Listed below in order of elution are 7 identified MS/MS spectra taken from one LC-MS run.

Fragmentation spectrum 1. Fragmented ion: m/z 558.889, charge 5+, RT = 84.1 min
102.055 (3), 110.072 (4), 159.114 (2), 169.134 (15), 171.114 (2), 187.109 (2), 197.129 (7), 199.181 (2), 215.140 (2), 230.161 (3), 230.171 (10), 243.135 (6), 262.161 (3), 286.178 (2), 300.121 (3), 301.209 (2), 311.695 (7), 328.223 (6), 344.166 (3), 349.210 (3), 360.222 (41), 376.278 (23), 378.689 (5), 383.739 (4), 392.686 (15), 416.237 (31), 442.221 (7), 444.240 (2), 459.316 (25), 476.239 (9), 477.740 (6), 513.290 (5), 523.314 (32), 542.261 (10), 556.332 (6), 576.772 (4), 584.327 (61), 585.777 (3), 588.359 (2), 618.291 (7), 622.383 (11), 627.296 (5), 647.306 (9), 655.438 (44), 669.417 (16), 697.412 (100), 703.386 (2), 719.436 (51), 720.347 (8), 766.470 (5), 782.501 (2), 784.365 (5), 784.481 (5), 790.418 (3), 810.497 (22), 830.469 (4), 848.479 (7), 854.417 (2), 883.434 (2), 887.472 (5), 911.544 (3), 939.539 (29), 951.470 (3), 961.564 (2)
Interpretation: [+229.1629]-C[+57.0215]AADHVAESTVSVVALPSDEM[+15.9949]K[+229.1629], probability 0.90
Mods: a TMT 6/10/11-plex tag on the N-terminus, carbamidomethylation on C1, oxidation on M21 and a TMT 6/10/11-plex tag on K22; Explained intensity: 29%
Fragment ions:
376.278 → y1
523.314 → y2
262.161 → y2++
854.417 → y5
951.470 → y6
476.239 → y6++
647.306 → b4
784.365 → b5
392.686 → b5++
883.434 → b6
442.221 → b6++
477.740 → b7++
542.261 → b8++
585.777 → b9++
459.316 → y2-CH4SO
230.161 → y2-CH4SO++
588.359 → y3-CH4SO
703.386 → y4-CH4SO
790.418 → y5-CH4SO
887.472 → y6-CH4SO
444.240 → y6-CH4SO++
576.772 → b9-H2O++
627.296 → b10-H2O++
720.347 → b12-H2O++
286.178 → internal-VSV
300.121 → internal-PSD
102.055 → E immonium
110.072 → H immonium
230.171 → intact tag

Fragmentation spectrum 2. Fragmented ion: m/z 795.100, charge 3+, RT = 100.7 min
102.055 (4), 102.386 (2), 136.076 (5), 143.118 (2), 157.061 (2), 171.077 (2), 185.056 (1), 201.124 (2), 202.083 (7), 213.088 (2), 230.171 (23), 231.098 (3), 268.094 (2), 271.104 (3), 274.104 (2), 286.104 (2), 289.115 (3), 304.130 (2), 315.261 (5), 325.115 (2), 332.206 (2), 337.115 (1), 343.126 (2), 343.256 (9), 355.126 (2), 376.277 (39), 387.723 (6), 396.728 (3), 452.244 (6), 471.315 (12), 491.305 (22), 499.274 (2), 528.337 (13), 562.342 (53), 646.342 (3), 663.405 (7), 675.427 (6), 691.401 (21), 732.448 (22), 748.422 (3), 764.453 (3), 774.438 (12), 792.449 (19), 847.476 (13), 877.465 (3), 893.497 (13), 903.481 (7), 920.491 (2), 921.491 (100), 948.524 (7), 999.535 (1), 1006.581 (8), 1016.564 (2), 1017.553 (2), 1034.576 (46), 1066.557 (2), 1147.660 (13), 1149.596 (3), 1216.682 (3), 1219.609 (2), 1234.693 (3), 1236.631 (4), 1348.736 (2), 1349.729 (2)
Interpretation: [+229.1629]-IQGYTEIISNSTDGIADK[+229.1629], probability 0.99
Mods: a TMT 6/10/11-plex tag on the N-terminus and a TMT 6/10/11-plex tag on K18; Explained intensity: 91%
Fragment ions:
376.277 → y1
491.305 → y2
562.342 → y3
675.427 → y4
732.448 → y5
847.476 → y6
948.524 → y7
1149.596 → y9
1236.631 → y10
1349.729 → y11
343.256 → b1
471.315 → b2
528.337 → b3
691.401 → b4
792.449 → b5
921.491 → b6
1034.576 → b7
1147.660 → b8
1234.693 → b9
1348.736 → b10
1219.609 → y10-NH3
774.438 → b5-H2O
903.481 → b6-H2O
1016.564 → b7-H2O
1017.553 → b7-NH3
1216.682 → b9-H2O
315.261 → a1
663.405 → a4
764.453 → a5
893.497 → a6
1006.581 → a7
201.124 → internal-IS
202.083 → internal-SN
213.088 → internal-TE-H2O
231.098 → internal-TE
271.104 → internal-SNS-H2O
274.104 → internal-TDG
289.115 → internal-SNS
102.055 → E immonium
136.076 → Y immonium
230.171 → intact tag

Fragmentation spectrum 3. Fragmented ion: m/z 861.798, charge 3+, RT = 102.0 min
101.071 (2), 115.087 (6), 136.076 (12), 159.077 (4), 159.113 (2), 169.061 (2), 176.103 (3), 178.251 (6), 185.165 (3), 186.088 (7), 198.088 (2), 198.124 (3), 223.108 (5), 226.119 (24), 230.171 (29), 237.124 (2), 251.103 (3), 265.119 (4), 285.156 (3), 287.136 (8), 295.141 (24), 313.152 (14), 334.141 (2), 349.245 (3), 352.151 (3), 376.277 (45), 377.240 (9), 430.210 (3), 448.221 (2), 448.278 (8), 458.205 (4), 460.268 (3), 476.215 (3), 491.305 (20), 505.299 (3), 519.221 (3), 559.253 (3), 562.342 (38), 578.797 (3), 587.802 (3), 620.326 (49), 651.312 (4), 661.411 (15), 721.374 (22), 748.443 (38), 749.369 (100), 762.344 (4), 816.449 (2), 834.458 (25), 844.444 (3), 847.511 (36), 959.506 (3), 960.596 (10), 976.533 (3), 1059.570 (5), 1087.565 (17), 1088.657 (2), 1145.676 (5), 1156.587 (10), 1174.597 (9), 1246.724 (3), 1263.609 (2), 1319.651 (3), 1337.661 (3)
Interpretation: [+229.1629]-FAGDELPQSYTGQIVSVADK[+229.1629], probability 0.99
Mods: a TMT 6/10/11-plex tag on the N-terminus and a TMT 6/10/11-plex tag on K20; Explained intensity: 87%
Fragment ions:
376.277 → y1
491.305 → y2
562.342 → y3
661.411 → y4
748.443 → y5
847.511 → y6
960.596 → y7
1088.657 → y8
1145.676 → y9
1246.724 → y10
377.240 → b1
448.278 → b2
505.299 → b3
620.326 → b4
749.369 → b5
959.506 → b7
1087.565 → b8
1174.597 → b9
1337.661 → b10
844.444 → b6-H2O
1156.587 → b9-H2O
1319.651 → b10-H2O
349.245 → a1
721.374 → a5
1059.570 → a8
159.077 → internal-TG
186.088 → internal-GQ
198.124 → internal-PQ-CO
223.108 → internal-SY-CO
226.119 → internal-PQ
237.124 → internal-YT-CO
251.103 → internal-SY
265.119 → internal-YT
287.136 → internal-TGQ
295.141 → internal-PQS-H2O
313.152 → internal-PQS
334.141 → internal-SYT-H2O
352.151 → internal-SYT
476.215 → internal-PQSY
101.071 → Q immonium
136.076 → Y immonium
230.171 → intact tag

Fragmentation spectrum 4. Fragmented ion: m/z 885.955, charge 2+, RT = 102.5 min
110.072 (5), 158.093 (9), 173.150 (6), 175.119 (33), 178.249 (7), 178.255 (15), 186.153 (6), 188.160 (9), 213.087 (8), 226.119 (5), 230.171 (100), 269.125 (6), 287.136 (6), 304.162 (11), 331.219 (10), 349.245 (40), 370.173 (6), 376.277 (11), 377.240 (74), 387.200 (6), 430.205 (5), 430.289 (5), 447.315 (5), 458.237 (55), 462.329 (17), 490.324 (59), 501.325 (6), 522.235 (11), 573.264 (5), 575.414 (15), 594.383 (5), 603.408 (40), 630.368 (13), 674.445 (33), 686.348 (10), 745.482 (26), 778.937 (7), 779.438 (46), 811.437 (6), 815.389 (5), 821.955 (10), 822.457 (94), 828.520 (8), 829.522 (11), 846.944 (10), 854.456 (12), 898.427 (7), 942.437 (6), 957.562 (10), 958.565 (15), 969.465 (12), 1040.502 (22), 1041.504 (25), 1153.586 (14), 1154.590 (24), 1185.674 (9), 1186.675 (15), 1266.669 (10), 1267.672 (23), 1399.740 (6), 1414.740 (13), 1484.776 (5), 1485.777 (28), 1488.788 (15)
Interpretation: [+229.1629]-FLIAAM[+15.9949]ELDAM[+15.9949]ER, probability 0.99
Mods: a TMT 6/10/11-plex tag on the N-terminus, oxidation on M6 and oxidation on M11; Explained intensity: 51%
Fragment ions:
175.119 → y1
304.162 → y2
522.235 → y4
377.240 → b1
490.324 → b2
603.408 → b3
674.445 → b4
745.482 → b5
158.093 → y1-NH3
287.136 → y2-NH3
387.200 → y3-CH4SO
458.237 → y4-CH4SO
573.264 → y5-CH4SO
686.348 → y6-CH4SO
815.389 → y7-CH4SO
828.520 → b6-CH4SO
957.562 → b7-CH4SO
1185.674 → b9-CH4SO
349.245 → a1
462.329 → a2
575.414 → a3
230.171 → intact tag

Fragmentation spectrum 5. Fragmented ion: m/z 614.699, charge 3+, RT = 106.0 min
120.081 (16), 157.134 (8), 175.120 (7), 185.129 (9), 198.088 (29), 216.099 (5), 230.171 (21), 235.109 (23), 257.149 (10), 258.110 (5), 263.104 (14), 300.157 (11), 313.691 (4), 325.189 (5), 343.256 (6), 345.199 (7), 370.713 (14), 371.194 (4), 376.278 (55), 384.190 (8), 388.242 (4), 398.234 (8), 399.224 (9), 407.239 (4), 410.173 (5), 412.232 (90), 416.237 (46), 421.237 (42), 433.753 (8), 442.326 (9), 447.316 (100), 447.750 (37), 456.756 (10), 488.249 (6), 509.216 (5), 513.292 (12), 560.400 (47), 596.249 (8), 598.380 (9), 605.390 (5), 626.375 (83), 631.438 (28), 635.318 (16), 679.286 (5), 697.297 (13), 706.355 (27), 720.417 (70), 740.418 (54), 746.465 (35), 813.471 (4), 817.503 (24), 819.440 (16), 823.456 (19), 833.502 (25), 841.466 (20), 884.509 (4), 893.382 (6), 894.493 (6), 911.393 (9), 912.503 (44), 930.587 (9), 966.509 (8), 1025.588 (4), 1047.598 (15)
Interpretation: [+229.1629]-DAPLNTALADALAK[+229.1629], probability 0.99
Mods: a TMT 6/10/11-plex tag on the N-terminus and a TMT 6/10/11-plex tag on K14; Explained intensity: 56%
Fragment ions:
376.278 → y1
447.316 → y2
560.400 → y3
631.438 → y4
746.465 → y5
817.503 → y6
930.587 → y7
345.199 → b1
416.237 → b2
513.292 → b3
626.375 → b4
740.418 → b5
841.466 → b6
912.503 → b7
1025.588 → b8
823.456 → b6-H2O
894.493 → b7-H2O
388.242 → a2
598.380 → a4
813.471 → a6
884.509 → a7
157.134 → internal-AL-CO
185.129 → internal-AL
198.088 → internal-NT-H2O
216.099 → internal-NT
258.110 → internal-ADA
300.157 → internal-LAD
325.189 → internal-PLN
371.194 → internal-ALAD
230.171 → intact tag

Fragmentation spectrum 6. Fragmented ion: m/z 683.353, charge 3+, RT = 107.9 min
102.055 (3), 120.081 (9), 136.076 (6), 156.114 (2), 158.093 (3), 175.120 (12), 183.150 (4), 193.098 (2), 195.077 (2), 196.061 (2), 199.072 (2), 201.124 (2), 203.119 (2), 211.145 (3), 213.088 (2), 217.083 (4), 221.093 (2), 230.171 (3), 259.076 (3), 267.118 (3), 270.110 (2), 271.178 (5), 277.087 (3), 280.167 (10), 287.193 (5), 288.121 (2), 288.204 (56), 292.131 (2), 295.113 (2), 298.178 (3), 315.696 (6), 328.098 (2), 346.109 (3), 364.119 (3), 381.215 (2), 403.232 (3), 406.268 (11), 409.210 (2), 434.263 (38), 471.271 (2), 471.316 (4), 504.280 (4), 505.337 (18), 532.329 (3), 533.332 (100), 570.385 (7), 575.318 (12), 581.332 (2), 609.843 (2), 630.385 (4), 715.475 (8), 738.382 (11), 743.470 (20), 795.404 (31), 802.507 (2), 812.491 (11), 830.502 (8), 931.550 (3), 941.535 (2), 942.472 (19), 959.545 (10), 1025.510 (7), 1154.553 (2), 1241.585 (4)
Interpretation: [+229.1629]-GFVPLSEM[+15.9949]FGYATDLR, probability 0.99
Mods: a TMT 6/10/11-plex tag on the N-terminus and oxidation on M8; Explained intensity: 92%
Fragment ions:
175.120 → y1
288.204 → y2
403.232 → y3
504.280 → y4
575.318 → y5
738.382 → y6
795.404 → y7
942.472 → y8
287.193 → b1
434.263 → b2
533.332 → b3
630.385 → b4
743.470 → b5
830.502 → b6
959.545 → b7
158.093 → y1-NH3
271.178 → y2-NH3
1025.510 → y9-CH4SO
1154.553 → y10-CH4SO
1241.585 → y11-CH4SO
812.491 → b6-H2O
941.535 → b7-H2O
406.268 → a2
505.337 → a3
715.475 → a5
802.507 → a6
931.550 → a7
183.150 → internal-PL-CO
193.098 → internal-GY-CO
199.072 → internal-SE-H2O
201.124 → internal-LS
211.145 → internal-PL
217.083 → internal-SE
221.093 → internal-GY
259.076 → internal-EM[+15.9949]-H2O
267.118 → internal-M[+15.9949]F-CO
270.110 → internal-ATD-H2O
277.087 → internal-EM[+15.9949]
280.167 → internal-PLS-H2O
288.121 → internal-ATD
292.131 → internal-GYA
295.113 → internal-M[+15.9949]F
298.178 → internal-PLS
346.109 → internal-SEM[+15.9949]-H2O
364.119 → internal-SEM[+15.9949]
102.055 → E immonium
120.081 → F immonium
136.076 → Y immonium
230.171 → intact tag

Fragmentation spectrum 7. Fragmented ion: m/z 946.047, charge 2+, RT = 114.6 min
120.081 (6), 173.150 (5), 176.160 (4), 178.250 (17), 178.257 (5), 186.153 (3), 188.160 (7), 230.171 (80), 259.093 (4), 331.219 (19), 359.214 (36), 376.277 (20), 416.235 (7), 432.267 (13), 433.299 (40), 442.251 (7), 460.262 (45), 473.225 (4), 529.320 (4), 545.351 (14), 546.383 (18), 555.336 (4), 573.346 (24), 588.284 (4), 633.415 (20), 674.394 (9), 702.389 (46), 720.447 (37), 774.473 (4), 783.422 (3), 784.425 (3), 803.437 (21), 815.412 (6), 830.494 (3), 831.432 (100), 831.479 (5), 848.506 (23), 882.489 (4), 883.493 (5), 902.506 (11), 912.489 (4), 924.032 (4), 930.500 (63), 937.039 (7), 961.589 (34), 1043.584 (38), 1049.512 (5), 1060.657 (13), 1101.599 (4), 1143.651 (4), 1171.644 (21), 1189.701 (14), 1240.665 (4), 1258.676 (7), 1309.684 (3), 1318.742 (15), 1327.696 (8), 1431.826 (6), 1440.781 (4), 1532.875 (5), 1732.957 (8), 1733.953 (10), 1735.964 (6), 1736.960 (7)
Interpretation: [+229.1629]-ETIEEVLQSSLGK[+229.1629], probability 0.99
Mods: a TMT 6/10/11-plex tag on the N-terminus and a TMT 6/10/11-plex tag on K13; Explained intensity: 86%
Fragment ions:
376.277 → y1
433.299 → y2
546.383 → y3
633.415 → y4
720.447 → y5
848.506 → y6
961.589 → y7
1060.657 → y8
1189.701 → y9
1318.742 → y10
1431.826 → y11
1532.875 → y12
359.214 → b1
460.262 → b2
573.346 → b3
702.389 → b4
831.432 → b5
930.500 → b6
1043.584 → b7
1171.644 → b8
1258.676 → b9
830.494 → y6-H2O
831.479 → y6-NH3
442.251 → b2-H2O
555.336 → b3-H2O
912.489 → b6-H2O
1240.665 → b9-H2O
1327.696 → b10-H2O
1440.781 → b11-H2O
331.219 → a1
432.267 → a2
545.351 → a3
674.394 → a4
803.437 → a5
902.506 → a6
1143.651 → a8
937.039 → prec-H2O++
259.093 → internal-EE
473.225 → internal-TIEE
230.171 → intact tag

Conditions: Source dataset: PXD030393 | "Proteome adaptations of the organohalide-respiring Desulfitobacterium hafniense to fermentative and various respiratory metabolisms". Material from Desulfitobacterium hafniense DCB-2 was analysed. Sample conditions: strain: DCB-2; material: cells; extract: OFF-Gel peptide fraction; fraction: 01. Proteins were cut into peptides with trypsin. The instrument was Orbitrap Fusion Lumos, and the fragmentation method was HCD.